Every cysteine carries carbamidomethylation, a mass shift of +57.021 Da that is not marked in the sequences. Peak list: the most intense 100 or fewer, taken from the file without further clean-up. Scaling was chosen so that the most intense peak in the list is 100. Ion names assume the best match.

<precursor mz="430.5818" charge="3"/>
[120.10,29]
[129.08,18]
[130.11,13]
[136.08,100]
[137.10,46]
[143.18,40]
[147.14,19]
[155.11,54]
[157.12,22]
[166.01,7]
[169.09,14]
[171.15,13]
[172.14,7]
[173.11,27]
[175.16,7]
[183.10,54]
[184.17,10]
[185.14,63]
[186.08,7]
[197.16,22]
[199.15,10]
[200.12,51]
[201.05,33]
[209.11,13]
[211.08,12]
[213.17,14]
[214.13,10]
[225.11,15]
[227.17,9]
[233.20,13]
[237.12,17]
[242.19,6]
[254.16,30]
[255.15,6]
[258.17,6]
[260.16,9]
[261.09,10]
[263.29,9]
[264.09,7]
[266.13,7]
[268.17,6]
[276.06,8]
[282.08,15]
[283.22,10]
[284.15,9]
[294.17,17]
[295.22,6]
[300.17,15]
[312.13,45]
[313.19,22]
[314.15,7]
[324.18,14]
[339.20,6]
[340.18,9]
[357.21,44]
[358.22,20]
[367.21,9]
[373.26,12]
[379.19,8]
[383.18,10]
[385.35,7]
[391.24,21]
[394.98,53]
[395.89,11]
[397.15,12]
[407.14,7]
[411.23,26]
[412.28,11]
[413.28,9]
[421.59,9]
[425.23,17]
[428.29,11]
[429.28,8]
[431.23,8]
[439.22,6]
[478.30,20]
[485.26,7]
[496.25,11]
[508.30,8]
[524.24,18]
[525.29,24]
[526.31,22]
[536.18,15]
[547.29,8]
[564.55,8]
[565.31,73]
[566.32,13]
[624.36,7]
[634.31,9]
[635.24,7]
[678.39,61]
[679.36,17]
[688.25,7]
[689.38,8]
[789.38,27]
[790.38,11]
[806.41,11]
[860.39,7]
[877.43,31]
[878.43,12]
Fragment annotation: 565.31 (y5), 678.39 (y6), 183.10 (b2-H2O), 155.11 (y1), 877.43 (y8), 254.16 (y2), 173.11 (a2), 391.24 (y3), 478.30 (y4), 679.36 (y6 isotope), 237.12 (y2-NH3), 300.17 (b3), 282.08 (b3-H2O), 566.32 (y5 isotope), 373.26 (y3-H2O), 878.43 (y8 isotope), 806.41 (y7), 547.29 (y5-H2O), 439.22 (y8++)
Top hit: EAVIAQISSHVK(+8), probability 0.99
Calculated mass: 1288.7230 Da | Precursor mass error: +0.4 ppm | Share of listed intensity explained: 27% | From protein: Disintegrin and metalloproteinase domain-containing protein 10 (ADAM10, O14672) | Protein's organism: Homo sapiens | Neutral mass: 1288.724 Da

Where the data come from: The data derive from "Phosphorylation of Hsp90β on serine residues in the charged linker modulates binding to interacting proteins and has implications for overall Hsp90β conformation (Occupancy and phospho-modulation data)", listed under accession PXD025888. Source organism: Homo sapiens. Instrument used: Orbitrap Fusion. MS2 resolution: low (0.5 m/z tolerance).